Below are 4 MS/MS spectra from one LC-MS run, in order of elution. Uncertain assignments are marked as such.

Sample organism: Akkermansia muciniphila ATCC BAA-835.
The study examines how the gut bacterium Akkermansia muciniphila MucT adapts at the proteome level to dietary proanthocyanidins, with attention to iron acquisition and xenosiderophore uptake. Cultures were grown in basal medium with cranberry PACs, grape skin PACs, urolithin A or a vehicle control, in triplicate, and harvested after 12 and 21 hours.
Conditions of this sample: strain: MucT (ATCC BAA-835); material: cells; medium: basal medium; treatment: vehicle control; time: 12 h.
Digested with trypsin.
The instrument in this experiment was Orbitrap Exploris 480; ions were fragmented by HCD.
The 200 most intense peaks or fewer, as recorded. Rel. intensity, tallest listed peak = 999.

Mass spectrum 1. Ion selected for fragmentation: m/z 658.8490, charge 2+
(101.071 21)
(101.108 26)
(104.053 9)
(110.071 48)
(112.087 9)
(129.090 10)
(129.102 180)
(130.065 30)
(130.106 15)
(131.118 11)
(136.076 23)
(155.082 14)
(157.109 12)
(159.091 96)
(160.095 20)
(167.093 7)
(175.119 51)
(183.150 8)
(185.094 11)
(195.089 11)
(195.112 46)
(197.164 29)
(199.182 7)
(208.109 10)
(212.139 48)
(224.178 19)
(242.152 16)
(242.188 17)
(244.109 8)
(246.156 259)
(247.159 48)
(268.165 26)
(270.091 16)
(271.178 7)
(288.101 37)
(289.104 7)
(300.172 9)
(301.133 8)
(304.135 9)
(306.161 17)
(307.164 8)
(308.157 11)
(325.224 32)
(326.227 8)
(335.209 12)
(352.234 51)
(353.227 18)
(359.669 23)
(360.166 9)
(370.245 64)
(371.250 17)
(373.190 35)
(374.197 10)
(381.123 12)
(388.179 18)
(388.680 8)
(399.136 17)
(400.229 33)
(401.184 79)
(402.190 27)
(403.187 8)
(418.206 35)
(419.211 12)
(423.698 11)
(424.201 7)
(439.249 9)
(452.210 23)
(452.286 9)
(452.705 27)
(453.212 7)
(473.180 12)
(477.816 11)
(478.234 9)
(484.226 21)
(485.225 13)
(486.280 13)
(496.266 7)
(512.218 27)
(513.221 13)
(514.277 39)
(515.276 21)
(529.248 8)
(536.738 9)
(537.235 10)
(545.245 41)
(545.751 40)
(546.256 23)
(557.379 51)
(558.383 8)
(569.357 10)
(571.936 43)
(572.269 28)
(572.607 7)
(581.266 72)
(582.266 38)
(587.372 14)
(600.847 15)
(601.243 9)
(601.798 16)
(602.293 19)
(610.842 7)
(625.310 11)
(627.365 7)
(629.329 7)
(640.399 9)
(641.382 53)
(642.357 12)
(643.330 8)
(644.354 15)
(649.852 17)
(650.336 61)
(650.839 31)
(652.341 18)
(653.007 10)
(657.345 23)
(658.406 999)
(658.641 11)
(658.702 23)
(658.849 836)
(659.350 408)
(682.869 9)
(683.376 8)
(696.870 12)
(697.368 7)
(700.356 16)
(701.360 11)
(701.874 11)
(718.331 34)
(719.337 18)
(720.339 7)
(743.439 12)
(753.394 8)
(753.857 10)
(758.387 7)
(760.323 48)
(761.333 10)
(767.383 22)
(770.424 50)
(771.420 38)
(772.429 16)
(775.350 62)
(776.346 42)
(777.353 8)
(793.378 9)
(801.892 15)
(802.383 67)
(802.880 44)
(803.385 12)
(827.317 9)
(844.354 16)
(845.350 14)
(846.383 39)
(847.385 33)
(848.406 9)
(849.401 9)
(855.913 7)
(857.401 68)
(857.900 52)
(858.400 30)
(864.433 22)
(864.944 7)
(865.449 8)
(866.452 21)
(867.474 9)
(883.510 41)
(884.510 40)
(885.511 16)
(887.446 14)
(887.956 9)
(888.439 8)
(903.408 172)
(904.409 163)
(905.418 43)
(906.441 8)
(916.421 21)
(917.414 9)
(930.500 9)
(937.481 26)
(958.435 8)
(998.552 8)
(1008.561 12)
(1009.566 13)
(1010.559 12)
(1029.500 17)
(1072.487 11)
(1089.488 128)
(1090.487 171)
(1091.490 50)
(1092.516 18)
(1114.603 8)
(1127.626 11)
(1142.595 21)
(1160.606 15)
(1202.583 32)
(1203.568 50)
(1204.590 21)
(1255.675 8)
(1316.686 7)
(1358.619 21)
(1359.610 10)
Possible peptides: {"RC[Propionamide]GWADGVLLR": "tentative, 40%"}
Precursor neutral mass: 1315.683 Da
Assigned peaks: 112.087 R-NH3 immonium, 157.109 y1-H2O, 159.091 W immonium, 160.095 W immonium iso1, 175.119 y1, 271.178 y2-NH3, 388.179 b3, 557.379 y5, 558.383 y5 iso1, 649.852 precursor-H2O++, 650.336 precursor-NH3++, 650.839 precursor-NH3++ iso1, 658.849 precursor++, 659.350 precursor++ iso1, 743.439 y7, 760.323 b6, 761.333 b6 iso1, 916.421 b8, 1029.500 b9, 1142.595 b10, 1160.606 y10

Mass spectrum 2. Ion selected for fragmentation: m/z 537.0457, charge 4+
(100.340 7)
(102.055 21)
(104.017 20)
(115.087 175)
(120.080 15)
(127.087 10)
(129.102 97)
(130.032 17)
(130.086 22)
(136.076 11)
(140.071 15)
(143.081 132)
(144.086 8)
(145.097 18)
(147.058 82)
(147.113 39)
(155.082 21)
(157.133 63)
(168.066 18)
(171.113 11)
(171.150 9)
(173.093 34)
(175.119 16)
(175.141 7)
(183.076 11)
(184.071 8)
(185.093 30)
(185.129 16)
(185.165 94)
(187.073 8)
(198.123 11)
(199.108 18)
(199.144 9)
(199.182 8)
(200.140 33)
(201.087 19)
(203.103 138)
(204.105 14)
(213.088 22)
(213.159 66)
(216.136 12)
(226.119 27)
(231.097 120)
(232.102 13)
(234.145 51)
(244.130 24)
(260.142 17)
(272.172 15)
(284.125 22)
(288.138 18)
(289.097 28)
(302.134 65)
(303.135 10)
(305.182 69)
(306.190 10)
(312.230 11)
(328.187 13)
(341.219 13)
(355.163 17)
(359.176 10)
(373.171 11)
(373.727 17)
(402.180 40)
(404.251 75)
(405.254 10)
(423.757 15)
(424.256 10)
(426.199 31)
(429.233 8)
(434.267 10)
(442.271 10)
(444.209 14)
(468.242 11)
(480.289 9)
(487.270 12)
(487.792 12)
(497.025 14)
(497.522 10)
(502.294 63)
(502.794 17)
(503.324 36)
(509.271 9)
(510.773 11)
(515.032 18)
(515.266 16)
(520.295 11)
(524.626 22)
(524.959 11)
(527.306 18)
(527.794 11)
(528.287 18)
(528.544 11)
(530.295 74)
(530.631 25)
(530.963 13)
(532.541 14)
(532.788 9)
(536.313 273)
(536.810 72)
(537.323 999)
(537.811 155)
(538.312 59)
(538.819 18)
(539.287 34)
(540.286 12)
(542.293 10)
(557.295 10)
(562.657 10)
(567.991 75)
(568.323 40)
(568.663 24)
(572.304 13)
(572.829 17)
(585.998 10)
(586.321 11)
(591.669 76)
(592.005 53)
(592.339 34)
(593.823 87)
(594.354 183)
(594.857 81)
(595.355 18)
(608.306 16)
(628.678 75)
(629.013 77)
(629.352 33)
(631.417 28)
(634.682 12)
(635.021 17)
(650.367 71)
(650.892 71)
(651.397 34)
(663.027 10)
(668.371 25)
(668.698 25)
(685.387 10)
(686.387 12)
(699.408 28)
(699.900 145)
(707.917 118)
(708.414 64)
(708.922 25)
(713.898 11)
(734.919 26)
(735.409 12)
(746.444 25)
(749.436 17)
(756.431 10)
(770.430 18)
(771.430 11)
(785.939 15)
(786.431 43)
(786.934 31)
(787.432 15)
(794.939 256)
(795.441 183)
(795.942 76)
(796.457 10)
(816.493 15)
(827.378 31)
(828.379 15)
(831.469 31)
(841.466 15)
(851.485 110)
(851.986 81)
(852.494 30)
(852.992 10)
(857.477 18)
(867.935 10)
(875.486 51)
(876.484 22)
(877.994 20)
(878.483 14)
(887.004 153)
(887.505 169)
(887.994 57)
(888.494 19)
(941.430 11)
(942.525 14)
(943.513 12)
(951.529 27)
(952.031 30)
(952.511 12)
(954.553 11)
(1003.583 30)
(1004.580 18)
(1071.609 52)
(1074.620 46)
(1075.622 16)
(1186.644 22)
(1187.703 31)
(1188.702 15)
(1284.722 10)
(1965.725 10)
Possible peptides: {"AATEALC[Propionamide]NLLAKEDKVVASK": "good, 90%"}
Mods: propionamide on C7
Intensity explained: 58%
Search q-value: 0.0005
Protein: YlbF family regulator (Amuc_1588, B2ULM1)
Residues: 12-31
Taxon: Akkermansia muciniphila
Precursor neutral mass: 2144.154 Da
Assigned peaks: 102.055 E immonium, 115.087 a2, 129.102 y1-H2O, 130.086 y1-NH3, 143.081 b2, 144.086 b2 iso1, 145.097 internal-AT-CO, 147.113 y1, 155.082 internal-AT-H2O, 157.133 internal-AL-CO, 171.113 internal-VA, 171.150 internal-VV-CO, 173.093 internal-AT, 183.076 internal-EA-H2O, 185.129 internal-AL, 199.144 internal-VV, 200.140 internal-AK, 201.087 internal-EA, 203.103 internal-TE-CO, 204.105 internal-TE-CO iso1, 213.088 internal-TE-H2O, 216.136 a3, 226.119 b3-H2O, 231.097 internal-TE, 232.102 internal-TE iso1, 234.145 y2, 244.130 b3, 260.142 internal-LC[Propionamide]-CO, 284.125 internal-ATE-H2O, 288.138 internal-LC[Propionamide], 289.097 internal-C[Propionamide]N, 302.134 internal-ATE, 303.135 internal-ATE iso1, 305.182 y3, 341.219 internal-NLL, 355.163 b4-H2O, 359.176 internal-ALC[Propionamide], 373.171 b4, 373.727 y7++, 402.180 internal-LC[Propionamide]N, 404.251 y4, 405.254 y4 iso1, 426.199 b5-H2O, 434.267 y12+++, 444.209 b5, 502.294 y9++, 502.794 y9++ iso1, 503.324 y5, 515.266 internal-LC[Propionamide]NL, 530.295 y14+++, 530.631 y14+++ iso1, 530.963 y14+++ iso2, 532.541 precursor-H2O++++, 532.788 precursor-NH3++++, 539.287 b6-H2O, 540.286 b6-H2O iso1, 557.295 b6, 567.991 y15+++, 568.323 y15+++ iso1, 568.663 y15+++ iso2, 591.669 y16+++, 592.005 y16+++ iso1, 592.339 y16+++ iso2, 594.354 y11++, 594.857 y11++ iso1, 595.355 y11++ iso2, 631.417 y6, 634.682 y17+++, 635.021 y17+++ iso1, 650.892 y12++, 651.397 y12++ iso1, 668.371 y18+++, 699.408 y13-NH3++, 707.917 y13++, 708.414 y13++ iso1, 708.922 y13++ iso2, 746.444 y7, 785.939 y14-H2O++, 786.431 y14-NH3++, 786.934 y14-NH3++ iso1, 787.432 y14-NH3++ iso2, 794.939 y14++, 795.441 y14++ iso1, 795.942 y14++ iso2, 827.378 b8-H2O, 828.379 b8-H2O iso1, 851.485 y15++, 851.986 y15++ iso1, 852.494 y15++ iso2, 852.992 y15++ iso3, 857.477 y8-H2O, 875.486 y8, 876.484 y8 iso1, 877.994 y16-H2O++, 878.483 y16-NH3++, 887.004 y16++, 887.505 y16++ iso1, 941.430 b9-NH3, 942.525 y17-H2O++, 951.529 y17++, 952.031 y17++ iso1, 1003.583 y9, 1004.580 y9 iso1, 1074.620 y10, 1075.622 y10 iso1, 1187.703 y11, 1188.702 y11 iso1

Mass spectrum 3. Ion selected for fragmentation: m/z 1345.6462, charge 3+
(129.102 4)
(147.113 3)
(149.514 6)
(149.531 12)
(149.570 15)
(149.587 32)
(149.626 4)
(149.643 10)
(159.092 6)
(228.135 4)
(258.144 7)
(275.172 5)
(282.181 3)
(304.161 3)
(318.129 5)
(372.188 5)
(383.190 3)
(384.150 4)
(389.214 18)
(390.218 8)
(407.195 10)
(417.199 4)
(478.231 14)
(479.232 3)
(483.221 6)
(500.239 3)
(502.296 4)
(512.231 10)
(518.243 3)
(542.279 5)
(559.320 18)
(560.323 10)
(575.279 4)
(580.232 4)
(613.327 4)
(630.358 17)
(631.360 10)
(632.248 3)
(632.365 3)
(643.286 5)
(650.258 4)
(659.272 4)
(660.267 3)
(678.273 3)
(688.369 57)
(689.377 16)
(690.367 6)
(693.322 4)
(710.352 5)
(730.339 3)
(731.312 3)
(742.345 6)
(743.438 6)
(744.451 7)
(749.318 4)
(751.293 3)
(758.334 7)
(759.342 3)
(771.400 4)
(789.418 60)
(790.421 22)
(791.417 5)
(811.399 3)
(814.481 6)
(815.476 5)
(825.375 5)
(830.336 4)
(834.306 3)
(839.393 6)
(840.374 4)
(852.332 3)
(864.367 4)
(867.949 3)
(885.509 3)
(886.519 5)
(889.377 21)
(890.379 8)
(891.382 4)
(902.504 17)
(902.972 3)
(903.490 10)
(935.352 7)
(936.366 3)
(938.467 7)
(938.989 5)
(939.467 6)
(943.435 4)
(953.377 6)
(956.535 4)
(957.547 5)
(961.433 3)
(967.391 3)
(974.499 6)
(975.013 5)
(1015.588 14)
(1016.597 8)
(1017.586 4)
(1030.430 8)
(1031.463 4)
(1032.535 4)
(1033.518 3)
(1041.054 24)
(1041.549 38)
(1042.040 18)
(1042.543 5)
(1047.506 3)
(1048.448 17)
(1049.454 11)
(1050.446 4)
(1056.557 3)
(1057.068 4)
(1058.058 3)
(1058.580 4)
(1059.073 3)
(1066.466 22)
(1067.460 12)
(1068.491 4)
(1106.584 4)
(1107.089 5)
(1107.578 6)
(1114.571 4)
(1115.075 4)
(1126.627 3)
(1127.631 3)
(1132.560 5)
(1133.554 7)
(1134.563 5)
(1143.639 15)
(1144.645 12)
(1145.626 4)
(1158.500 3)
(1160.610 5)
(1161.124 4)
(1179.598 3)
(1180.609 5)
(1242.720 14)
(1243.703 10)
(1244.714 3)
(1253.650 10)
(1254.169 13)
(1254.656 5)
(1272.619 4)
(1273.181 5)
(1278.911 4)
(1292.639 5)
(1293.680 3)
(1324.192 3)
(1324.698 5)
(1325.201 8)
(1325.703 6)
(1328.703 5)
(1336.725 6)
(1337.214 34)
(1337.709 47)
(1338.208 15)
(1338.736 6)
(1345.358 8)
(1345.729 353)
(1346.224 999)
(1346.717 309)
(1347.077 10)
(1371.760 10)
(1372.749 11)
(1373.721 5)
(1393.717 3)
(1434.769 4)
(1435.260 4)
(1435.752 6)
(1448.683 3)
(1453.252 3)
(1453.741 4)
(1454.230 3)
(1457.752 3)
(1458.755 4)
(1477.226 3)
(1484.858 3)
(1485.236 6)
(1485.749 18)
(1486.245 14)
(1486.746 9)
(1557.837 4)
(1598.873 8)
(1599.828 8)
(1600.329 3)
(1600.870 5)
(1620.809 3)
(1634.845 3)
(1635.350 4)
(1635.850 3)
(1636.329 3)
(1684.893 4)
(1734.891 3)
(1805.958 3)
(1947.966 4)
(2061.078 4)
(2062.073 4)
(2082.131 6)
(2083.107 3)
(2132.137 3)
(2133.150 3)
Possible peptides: {"TTDVTGC[Propionamide]CTLPEGVEMVM[Oxidation]PGDNVNLEVQLITPIAMEK": "speculative, 30%", "TTDVTGC[Propionamide]CTLPEGVEM[Oxidation]VMPGDNVNLEVQLITPIAMEK": "speculative, 10%"}
The peaks do not settle the modification site.
Precursor neutral mass: 4033.917 Da
Assigned peaks (best match): 129.102 y1-H2O, 147.113 y1, 258.144 y2-H2O, 282.181 internal-PIA, 318.129 b3, 383.190 internal-PEGV, 384.150 internal-PGDN, 407.195 y3, 417.199 b4, 478.231 y4, 479.232 y4 iso1, 483.221 internal-PGDNV, 500.239 b5-H2O, 518.243 b5, 575.279 b6, 688.369 y6, 689.377 y6 iso1, 731.312 b7-H2O, 749.318 b7, 771.400 y7-H2O, 789.418 y7, 790.421 y7 iso1, 791.417 y7 iso2, 834.306 b8-H2O, 852.332 b8, 902.504 y8, 935.352 b9-H2O, 953.377 b9, 1015.588 y9, 1016.597 y9 iso1, 1032.535 y19-NH3++, 1041.054 y19++, 1041.549 y19++ iso1, 1048.448 b10-H2O, 1049.454 b10-H2O iso1, 1066.466 b10, 1114.571 y20++, 1115.075 y20++ iso1, 1126.627 y10-NH3, 1127.631 y10-NH3 iso1, 1143.639 y10, 1144.645 y10 iso1, 1242.720 y11, 1371.760 y12, 1484.858 y13, 1485.236 y27++, 1485.749 y27++ iso1, 1486.245 y27++ iso2, 1486.746 y27++ iso3, 1598.873 y14

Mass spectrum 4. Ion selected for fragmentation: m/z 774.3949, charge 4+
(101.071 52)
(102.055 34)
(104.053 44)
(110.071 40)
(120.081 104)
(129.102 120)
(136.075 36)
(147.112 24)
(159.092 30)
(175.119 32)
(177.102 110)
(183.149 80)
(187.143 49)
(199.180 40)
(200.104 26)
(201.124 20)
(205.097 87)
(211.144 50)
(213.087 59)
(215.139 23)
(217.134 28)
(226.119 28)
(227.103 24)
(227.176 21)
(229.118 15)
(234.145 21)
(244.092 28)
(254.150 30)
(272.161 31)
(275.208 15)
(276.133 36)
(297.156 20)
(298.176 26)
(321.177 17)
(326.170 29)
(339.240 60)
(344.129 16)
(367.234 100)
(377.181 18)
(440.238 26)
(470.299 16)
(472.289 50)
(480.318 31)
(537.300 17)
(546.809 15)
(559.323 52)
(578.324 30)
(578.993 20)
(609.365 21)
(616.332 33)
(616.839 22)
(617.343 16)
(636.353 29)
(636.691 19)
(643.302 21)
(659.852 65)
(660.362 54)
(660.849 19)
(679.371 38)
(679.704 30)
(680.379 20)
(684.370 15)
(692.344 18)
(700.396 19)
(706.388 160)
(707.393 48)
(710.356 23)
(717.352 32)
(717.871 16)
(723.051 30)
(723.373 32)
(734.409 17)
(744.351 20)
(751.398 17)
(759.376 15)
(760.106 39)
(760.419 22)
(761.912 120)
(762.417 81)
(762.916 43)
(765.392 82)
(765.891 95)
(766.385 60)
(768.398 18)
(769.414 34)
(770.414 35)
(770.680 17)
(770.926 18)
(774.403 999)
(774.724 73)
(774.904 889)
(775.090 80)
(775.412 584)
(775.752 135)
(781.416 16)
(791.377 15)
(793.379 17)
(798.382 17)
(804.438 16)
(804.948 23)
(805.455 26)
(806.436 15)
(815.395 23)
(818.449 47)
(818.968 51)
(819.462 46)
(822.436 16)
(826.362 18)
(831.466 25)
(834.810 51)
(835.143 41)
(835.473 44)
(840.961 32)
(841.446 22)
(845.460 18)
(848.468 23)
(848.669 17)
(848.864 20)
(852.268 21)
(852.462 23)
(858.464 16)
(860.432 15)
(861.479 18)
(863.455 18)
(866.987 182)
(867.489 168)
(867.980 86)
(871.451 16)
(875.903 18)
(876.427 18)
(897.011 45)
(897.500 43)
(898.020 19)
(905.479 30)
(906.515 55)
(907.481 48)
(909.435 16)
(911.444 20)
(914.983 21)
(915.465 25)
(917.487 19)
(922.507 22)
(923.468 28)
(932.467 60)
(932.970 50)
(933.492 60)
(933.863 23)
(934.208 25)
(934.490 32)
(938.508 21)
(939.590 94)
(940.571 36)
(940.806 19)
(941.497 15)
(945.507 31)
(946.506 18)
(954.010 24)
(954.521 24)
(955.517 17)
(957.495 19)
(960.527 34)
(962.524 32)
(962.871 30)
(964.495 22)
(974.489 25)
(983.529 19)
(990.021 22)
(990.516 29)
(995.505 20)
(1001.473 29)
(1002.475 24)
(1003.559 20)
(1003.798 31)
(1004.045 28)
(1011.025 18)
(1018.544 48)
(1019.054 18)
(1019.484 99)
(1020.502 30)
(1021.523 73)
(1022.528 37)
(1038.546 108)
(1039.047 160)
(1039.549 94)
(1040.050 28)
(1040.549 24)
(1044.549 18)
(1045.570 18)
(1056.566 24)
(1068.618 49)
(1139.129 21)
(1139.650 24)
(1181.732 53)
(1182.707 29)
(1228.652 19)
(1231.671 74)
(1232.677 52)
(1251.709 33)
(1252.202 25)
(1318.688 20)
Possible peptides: unknown
Precursor neutral mass: 3093.550 Da